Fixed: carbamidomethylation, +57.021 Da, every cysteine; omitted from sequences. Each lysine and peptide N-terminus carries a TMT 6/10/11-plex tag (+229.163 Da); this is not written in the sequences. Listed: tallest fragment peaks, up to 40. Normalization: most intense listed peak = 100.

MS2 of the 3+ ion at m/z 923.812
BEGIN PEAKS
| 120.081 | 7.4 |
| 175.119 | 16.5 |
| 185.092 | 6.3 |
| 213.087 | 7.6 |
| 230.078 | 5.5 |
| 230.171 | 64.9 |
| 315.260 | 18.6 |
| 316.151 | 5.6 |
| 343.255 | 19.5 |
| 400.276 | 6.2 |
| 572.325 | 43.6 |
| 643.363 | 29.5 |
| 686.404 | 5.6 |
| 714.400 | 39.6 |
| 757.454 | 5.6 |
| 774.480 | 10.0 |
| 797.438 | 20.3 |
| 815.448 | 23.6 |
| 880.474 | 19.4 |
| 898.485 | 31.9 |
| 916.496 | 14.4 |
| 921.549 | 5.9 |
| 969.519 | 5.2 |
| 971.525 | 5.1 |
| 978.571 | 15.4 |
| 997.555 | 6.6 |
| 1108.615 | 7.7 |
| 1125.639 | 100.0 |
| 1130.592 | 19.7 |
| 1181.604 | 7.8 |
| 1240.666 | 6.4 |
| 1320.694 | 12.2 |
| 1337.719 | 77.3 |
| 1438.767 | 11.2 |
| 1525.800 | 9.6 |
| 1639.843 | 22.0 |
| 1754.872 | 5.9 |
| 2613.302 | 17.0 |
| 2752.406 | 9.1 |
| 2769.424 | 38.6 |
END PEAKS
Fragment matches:
175.119 → y1 +R
774.480 → y5
921.549 → y6 +F
978.571 → y7 +G
1125.639 → y8 +F
1240.666 → y9 +D
1337.719 → y10 +P
1438.767 → y11 +T
1525.800 → y12 +S
1639.843 → y13 +N
1754.872 → y14 +N[+0.9840]
343.255 → b1 +I
400.276 → b2 +G
572.325 → b4 +GD
643.363 → b5 +A
714.400 → b6 +A
815.448 → b7 +T
916.496 → b8 +T
1130.592 → b10 +VN[+0.9840]
757.454 → y5-NH3
1108.615 → y8-NH3
1320.694 → y10-NH3
797.438 → b7-H2O
898.485 → b8-H2O
997.555 → b9-H2O
315.260 → a1
686.404 → a6
2769.424 → precursor
185.092 → int PD-CO
213.087 → int PD
230.078 → int N[+0.9840]N
316.151 → int TVN[+0.9840]
120.081 → F immonium
230.171 → cleaved tag
Top candidate: IGGDAATTVN[+0.9840]NSTPDFGFGGQKR
Estimated confidence: 0.99
Also possible: none close
Elemental formula: C114[13C]8H191N31[15N]2O40
Calculated monoisotopic mass: 2768.4135 Da
Matched intensity: 92%
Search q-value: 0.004
Species: Homo sapiens

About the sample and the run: Origin (species): Homo sapiens. The sample: strain: iPSC line with NKX2-1 GFP and SFTPC tdTomato reporters; material: iPSC-derived alveolar epithelial type 2 cells; genotype: doxycycline-inducible KRAS G12D in AAVS1; extract: whole proteome; tmt mix: doxycycline vs vehicle. Enzymatic digestion was performed using trypsin. MS instrument: Q Exactive HF-X. The software merged each recognised isotope cluster into one peak at charge 1.